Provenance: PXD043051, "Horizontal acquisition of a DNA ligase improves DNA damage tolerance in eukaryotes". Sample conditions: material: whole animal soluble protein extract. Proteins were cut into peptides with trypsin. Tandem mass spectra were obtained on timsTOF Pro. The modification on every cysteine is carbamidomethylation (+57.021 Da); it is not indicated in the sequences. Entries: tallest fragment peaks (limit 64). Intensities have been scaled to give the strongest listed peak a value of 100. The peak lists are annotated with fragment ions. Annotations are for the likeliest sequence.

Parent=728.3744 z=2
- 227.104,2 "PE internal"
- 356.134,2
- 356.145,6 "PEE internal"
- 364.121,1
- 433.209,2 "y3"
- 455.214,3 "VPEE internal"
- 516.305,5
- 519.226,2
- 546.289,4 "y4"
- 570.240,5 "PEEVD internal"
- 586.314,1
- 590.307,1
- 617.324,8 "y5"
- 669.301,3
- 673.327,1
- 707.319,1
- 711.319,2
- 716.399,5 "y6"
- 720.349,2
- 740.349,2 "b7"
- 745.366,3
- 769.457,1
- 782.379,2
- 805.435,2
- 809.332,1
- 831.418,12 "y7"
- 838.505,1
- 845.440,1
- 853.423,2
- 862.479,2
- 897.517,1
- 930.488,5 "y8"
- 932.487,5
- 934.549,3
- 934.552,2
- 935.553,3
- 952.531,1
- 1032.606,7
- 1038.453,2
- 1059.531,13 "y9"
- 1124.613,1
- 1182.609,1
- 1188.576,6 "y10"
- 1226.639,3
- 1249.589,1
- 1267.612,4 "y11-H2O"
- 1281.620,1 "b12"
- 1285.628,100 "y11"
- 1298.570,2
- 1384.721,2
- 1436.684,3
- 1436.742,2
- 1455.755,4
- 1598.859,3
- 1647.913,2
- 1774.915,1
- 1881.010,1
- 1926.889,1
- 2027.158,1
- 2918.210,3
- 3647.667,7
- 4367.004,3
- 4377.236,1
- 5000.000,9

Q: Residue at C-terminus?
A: Arginine, symbol R.

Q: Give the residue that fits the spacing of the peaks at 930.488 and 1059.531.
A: Peak-to-peak difference 129.043; matches glutamate (E), residue mass 129.043.

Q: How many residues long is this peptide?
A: It has 13 residues.

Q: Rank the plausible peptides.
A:
1. AVPEEVDVAIEER (99%)

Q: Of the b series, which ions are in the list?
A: b7 and b12.